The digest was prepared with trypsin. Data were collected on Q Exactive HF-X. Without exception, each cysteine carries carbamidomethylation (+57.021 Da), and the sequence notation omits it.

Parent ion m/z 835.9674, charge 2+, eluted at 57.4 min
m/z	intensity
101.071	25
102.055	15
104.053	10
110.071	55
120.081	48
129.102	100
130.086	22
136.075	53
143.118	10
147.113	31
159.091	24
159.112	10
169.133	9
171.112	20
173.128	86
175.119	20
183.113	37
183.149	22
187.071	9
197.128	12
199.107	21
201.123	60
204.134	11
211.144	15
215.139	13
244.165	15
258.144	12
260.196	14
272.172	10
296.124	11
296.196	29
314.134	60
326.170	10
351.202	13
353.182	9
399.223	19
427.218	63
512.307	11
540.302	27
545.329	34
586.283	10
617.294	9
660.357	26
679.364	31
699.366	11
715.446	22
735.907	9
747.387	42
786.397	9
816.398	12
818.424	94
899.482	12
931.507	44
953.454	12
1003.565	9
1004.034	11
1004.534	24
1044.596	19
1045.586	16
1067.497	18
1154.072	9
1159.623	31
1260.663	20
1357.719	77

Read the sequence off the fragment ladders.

The precursor m/z of 835.9674 at charge 2+ translates to a neutral mass of 1669.920 Da.

Start at 19.018 (water plus a proton) and follow the y series from the C-terminus:
y1 147.113: +128.095 = K
y2 260.196: +113.083 = L/I
y? 545.329: +285.133 = possibly E + R, or V + W
y? 660.357: +115.028 = a mass that would fit D
y? 747.387: +87.030 = S
y? 818.424: +71.037 = A
y? 931.507: +113.083 = L/I
y? 1044.596: +113.089 = L/I
y? 1159.623: +115.027 = D
y? 1260.663: +101.040 = T
y? 1357.719: +97.056 = P
Intact peptide (MH+) less the final y ion: 313.21 = a stretch of undetermined residues

The b series goes from the N-terminus, and its starting value is a proton (1.007):
b2 201.123: +200.116 = possibly L/I + S, or T + V
b? 512.307: +311.184 = a stretch of undetermined residues

Joining the ladders at b 201.123 and y 1357.719: 113.09 = L/I

That gives [200.116 Da]LPTDLLAS[115.028 Da][285.133 Da]LK; these steps do not settle the rest. L stands for leucine or isoleucine, which have the same mass.

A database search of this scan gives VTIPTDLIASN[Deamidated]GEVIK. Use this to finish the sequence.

Gap 200.116 -> VT (200.116)
Gap 115.028 -> N[Deamidated] (115.027)
Gap 285.133 -> GEV (285.132)
Calculated mass 1669.914 Da; observed 1669.920 Da.

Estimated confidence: secure
Explained peaks: y1 147.113; y2 260.196; y5 545.329; y6 660.357; y7 747.387; y8 818.424; y9 931.507; y10 1044.596; y11 1159.623; y12 1260.663; y13 1357.719; y13++ 679.364; y14++ 735.907; b2 201.123; b5 512.307; y1-H2O 129.102; y1-NH3 130.086; b2-H2O 183.113; b3-H2O 296.196; a2 173.128; int(PT-CO) 171.112; int(IP-CO) 183.149; int(GE) 187.071; int(TI-H2O) 197.128; int(PT) 199.107; int(IP) 211.144; int(TI) 215.139; int(PTD-H2O) 296.124; int(PTD) 314.134; int(GEVI) 399.223; int(IPTD) 427.218; int(PTDLI) 540.302; immonium E 102.055